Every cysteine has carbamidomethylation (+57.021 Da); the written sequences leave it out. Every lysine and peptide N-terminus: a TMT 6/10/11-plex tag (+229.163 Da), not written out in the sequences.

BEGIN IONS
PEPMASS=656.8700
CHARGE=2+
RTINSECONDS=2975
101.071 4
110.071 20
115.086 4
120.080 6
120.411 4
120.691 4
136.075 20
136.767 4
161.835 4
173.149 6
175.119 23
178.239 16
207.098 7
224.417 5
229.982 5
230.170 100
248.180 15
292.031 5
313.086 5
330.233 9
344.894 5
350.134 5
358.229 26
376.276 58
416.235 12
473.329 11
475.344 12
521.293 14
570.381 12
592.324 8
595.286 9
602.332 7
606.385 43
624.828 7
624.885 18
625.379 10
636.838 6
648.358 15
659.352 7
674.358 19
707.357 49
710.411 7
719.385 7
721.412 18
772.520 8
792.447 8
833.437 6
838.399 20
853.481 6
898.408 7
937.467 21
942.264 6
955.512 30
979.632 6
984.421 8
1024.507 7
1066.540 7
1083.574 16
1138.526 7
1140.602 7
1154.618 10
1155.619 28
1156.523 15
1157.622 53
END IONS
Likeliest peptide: QYADMVK [99%]
Chemical formula: C53[13C]8H99N11[15N]2O16S; Calculated monoisotopic mass: 1311.7263 Da; Precursor mass error: -0.6 ppm; Explained intensity: 50%; Cleavages seen: 6 of 6; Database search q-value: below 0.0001; Species: Felis catus; Neutral mass: 1311.725 Da; Order not fixed by the main ion series: none
Ion assignments: {"376.276": "y1", "475.344": "y2", "606.385": "y3", "721.412": "y4", "792.447": "y5", "955.512": "y6", "358.229": "b1", "521.293": "b2", "592.324": "b3", "707.357": "b4", "838.399": "b5", "937.467": "b6", "330.233": "a1", "648.358": "p-NH3++", "350.134": "int. YAD", "101.071": "imm Q", "136.075": "imm Y", "230.170": "tag ion"}

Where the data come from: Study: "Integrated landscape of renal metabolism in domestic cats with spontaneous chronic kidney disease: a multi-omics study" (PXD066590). The material is from Felis catus. Sample details: material: kidney cortex. Enzyme: trypsin. MS used: Orbitrap Fusion Lumos.